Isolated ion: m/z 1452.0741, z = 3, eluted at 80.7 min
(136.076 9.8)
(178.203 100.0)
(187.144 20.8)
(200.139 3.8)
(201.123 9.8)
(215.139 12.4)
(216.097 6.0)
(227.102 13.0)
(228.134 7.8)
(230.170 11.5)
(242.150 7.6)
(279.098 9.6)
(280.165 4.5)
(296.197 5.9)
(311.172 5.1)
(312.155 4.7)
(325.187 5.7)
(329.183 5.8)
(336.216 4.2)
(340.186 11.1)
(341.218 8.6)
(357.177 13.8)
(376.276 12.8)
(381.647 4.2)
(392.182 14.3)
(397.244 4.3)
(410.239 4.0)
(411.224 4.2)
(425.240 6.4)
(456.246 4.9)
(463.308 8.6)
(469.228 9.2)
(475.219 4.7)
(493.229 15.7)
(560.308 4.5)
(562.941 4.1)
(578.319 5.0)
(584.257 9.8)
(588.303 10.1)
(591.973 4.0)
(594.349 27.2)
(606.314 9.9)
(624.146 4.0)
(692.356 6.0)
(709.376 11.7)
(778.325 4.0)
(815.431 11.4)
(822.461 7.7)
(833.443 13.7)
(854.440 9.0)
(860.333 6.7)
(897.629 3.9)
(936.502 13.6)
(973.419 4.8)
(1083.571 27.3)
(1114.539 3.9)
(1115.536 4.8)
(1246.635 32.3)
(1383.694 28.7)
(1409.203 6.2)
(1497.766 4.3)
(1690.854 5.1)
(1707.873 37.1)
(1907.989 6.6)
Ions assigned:
mz,ion
136.076,imm(Y)
187.144,a2
200.139,internal-QV-28
201.123,internal-LS
215.139,b2
216.097,internal-SQ
227.102,internal-PE
228.134,internal-QV
230.170,cleaved tag
242.150,internal-IQ
279.098,internal-YD
311.172,internal-LSQ-18
325.187,internal-LPN
329.183,internal-LSQ
340.186,internal-LPE
341.218,internal-IQV
357.177,internal-DIQ
376.276,y1
392.182,internal-LYD
456.246,internal-DIQV
463.308,y2
469.228,internal-PEIE
475.219,b4-18
493.229,b4
578.319,a5
584.257,internal-PEIED
588.303,b5-18
594.349,y3
606.314,b5
692.356,y9^2
709.376,y4
815.431,b7-18
822.461,y5
833.443,b7
854.440,y12^2
936.502,y6
1083.571,y7
1246.635,y8
1383.694,y9
1690.854,y12-17
1707.873,y12
1907.989,y14
First choice: TLYDIQVLSLSQLPEIEDM[Oxidation]EISLPNIHYFNIDMSK[TMT6plex] - 85%
PTMs: oxidation on M19 and a TMT 6/10/11-plex tag on K35; Formula: C193[13C]4H310N43[15N]O62S2; Monoisotopic mass: 4353.2003 Da; Intensity explained: 72%; Species: Mus musculus; Observed mass: 4353.200 Da; Order taken from the database: T1-L2, Y3-D4, Q6-V7, L8-I21, S22-L23, P24-I26

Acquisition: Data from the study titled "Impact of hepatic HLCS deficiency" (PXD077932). Source organism: Mus musculus. Experimental condition: run type: fraction series; material: liver; genotype: Hlcs floxed; time: 24 h fasted; tmt mix: eGFP-injected control and iCre-injected Hlcs liver knockout; fraction: 6. Enzymatic digestion was performed using trypsin. Instrument: Orbitrap Fusion Lumos (fragmentation by HCD).